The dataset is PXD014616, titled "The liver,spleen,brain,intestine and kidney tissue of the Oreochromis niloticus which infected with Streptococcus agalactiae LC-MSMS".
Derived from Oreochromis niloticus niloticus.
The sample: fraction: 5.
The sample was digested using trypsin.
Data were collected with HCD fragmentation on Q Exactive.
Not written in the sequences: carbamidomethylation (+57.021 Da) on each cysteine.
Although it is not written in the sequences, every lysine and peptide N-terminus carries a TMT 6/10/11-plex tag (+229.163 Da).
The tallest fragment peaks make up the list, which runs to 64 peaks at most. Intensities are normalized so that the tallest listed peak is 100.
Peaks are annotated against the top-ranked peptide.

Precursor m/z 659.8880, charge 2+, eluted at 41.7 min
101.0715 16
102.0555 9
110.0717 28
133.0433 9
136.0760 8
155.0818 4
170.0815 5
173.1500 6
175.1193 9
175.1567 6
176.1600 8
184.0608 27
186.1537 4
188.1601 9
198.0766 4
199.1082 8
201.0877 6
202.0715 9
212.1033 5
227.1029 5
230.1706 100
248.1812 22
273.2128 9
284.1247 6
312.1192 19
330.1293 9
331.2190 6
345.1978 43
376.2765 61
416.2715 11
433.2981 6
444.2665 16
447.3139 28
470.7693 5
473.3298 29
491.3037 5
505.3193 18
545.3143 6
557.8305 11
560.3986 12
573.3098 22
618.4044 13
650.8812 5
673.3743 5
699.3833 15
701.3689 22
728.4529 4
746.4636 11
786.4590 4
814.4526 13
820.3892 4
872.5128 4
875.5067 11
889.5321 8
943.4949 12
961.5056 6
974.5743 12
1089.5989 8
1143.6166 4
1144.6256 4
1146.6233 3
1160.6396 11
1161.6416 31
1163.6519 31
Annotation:
* 376.28 = y1 +K
* 505.32 = y2 +E
* 618.40 = y3 +L
* 746.46 = y4 +Q
* 875.51 = y5 +E
* 974.57 = y6 +V
* 345.20 = b1 +D
* 444.27 = b2 +V
* 573.31 = b3 +E
* 701.37 = b4 +Q
* 814.45 = b5 +L
* 943.49 = b6 +E
* 728.45 = y4-H2O
* 416.27 = a2
* 545.31 = a3
* 673.37 = a4
* 786.46 = a5
* 650.88 = precursor-H2O 2+
* 101.07 = imm. Q
* 102.06 = imm. E
* 230.17 = whole tag
Interpretation: DVEQLEK
Conf.: fairly confident, 90%
Not ruled out: DVEQIEK [doubtful, 5%]
I/L variants: identical fragment masses.
Modifications: only the fixed ones; Molecular formula: C52[13C]8H101N11[15N]2O19; Monoisotopic mass: 1317.7546 Da; Precursor error: +5.2 ppm; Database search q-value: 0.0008; From protein: Ubiquitin-like modifier-activating enzyme ATG7 (ATG7, A0A669EV06); Residues: 495-501; Organism: Oreochromis niloticus; Observed mass: 1317.761 Da; Residues the ladder does not order: none